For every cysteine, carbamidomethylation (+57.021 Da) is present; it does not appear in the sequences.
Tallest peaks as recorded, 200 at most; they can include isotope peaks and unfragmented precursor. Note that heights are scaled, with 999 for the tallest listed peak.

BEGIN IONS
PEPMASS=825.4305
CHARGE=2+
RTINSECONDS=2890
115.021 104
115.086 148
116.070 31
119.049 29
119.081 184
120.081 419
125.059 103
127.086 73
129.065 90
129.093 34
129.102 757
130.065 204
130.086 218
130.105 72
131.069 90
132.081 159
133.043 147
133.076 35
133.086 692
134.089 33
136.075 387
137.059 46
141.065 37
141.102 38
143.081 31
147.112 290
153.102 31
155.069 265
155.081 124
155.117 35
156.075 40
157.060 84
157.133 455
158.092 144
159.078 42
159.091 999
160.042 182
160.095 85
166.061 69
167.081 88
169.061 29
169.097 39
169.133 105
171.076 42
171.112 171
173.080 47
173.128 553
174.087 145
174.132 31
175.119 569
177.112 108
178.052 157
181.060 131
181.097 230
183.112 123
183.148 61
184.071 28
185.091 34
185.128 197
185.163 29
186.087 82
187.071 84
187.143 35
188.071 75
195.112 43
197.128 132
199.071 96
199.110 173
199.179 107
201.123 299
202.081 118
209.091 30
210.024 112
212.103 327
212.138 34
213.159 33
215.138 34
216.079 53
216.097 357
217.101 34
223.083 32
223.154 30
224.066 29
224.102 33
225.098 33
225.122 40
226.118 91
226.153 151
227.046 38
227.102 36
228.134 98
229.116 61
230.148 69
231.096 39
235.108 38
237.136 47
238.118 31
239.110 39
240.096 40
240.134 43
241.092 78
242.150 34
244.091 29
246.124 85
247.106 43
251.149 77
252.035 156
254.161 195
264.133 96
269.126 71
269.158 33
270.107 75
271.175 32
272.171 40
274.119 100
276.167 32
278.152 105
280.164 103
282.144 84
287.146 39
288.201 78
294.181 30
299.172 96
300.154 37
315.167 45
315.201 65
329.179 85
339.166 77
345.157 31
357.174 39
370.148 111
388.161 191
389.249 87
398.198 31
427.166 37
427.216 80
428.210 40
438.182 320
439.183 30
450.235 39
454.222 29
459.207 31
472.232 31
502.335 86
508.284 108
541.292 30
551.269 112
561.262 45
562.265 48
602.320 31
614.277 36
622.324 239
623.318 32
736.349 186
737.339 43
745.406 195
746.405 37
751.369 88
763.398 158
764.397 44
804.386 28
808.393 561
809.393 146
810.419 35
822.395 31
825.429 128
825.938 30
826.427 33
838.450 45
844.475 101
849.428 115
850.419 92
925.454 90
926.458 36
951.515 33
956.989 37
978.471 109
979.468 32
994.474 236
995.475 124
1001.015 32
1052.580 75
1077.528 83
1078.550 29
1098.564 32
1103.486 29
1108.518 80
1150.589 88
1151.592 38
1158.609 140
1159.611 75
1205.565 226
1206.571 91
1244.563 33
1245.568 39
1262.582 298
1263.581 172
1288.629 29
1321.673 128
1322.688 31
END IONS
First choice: SLQYGEQVNEILTR (high, 99%)
Formula: C71H116N20O25; Calculated mass: 1648.8420 Da; Precursor mass error: +2.7 ppm; Share of listed intensity explained: 14%; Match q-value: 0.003
Assignments:
* 136.075 = immonium Y
* 158.092 = y1-NH3
* 173.128 = a2
* 174.132 = a2 M+1
* 175.119 = y1
* 183.112 = b2-H2O
* 201.123 = b2
* 276.167 = y2
* 329.179 = b3
* 389.249 = y3
* 502.335 = y4
* 825.429 = precursor²⁺
* 825.938 = precursor²⁺ M+1
* 844.475 = y7
* 1158.609 = y10
* 1159.611 = y10 M+1
* 1244.563 = b11-NH3
* 1245.568 = b11-NH3 M+1
* 1321.673 = y11

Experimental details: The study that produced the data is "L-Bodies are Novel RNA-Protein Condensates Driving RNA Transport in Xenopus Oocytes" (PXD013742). Source organism: Xenopus laevis. The study isolates L-bodies, RNA-protein condensates involved in RNA localization in Xenopus oocytes, and characterizes their proteome. Cross-linked stage II oocyte lysate was separated by size-exclusion chromatography, and void-volume fraction pools were immunoprecipitated with antibodies against an hnRNP protein or Staufen, or with control IgG, for LC-MS/MS. Sample conditions: material: oocyte lysate, cross-linked, size-exclusion void-volume fractions; time: stage II oocyte. The proteins had been digested by trypsin. Data acquired on Q Exactive.